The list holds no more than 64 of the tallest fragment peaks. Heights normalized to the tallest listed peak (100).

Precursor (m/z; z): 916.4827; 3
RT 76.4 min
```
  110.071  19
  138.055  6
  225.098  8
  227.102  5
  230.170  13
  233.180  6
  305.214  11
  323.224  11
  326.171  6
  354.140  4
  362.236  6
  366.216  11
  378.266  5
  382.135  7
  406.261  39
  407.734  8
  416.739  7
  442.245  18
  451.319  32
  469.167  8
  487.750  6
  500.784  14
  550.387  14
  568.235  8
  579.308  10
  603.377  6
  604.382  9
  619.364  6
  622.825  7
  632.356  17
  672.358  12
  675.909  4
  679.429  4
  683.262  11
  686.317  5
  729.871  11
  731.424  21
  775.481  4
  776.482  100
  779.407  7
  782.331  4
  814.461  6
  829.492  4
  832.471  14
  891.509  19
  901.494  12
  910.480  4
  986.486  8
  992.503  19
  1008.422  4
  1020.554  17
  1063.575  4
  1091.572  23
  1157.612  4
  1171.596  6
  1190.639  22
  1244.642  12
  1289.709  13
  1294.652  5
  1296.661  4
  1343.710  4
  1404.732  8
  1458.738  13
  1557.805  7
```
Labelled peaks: 451.319 = y1; 550.387 = y2; 679.429 = y3; 776.482 = y4; 891.509 = y5; 1020.554 = y6; 1157.612 = y7; 579.308 = y7++; 1244.642 = y8; 622.825 = y8++; 1343.710 = y9; 672.358 = y9++; 1458.738 = y10; 729.871 = y10++; 1557.805 = y11; 779.407 = y11++; 1171.596 = y18++; 406.261 = b1; 632.356 = b3; 731.424 = b4; 832.471 = b5; 992.503 = b6; 1091.572 = b7; 1190.639 = b8; 1289.709 = b9; 1404.732 = b10; 986.486 = b15++; 814.461 = b5-H2O; 378.266 = a1; 1063.575 = a7; 910.480 = p-H2O+++; 225.098 = SH internal; 227.102 = PE internal; 326.171 = PEV internal; 354.140 = SHE internal; 382.135 = HED internal; 469.167 = SHED internal; 686.317 = PEVTC[Carbamidomethyl]V internal; 110.071 = immonium H; 305.214 = whole tag
Top hit: [TMTpro]-TPEVTC[Carbamidomethyl]VVVDVSHEDPEVK[TMTpro] (0.99)
Modifications: a TMTpro tag on the N-terminus, carbamidomethylation on C6 and a TMTpro tag on K19
Theoretical neutral mass: 2746.4344 Da
Matched intensity: 75%
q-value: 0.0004
Precursor neutral mass: 2746.426 Da

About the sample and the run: The sample originates from Homo sapiens. The sample was digested using trypsin. Mass spectrometer Orbitrap Exploris 480, fragmentation HCD.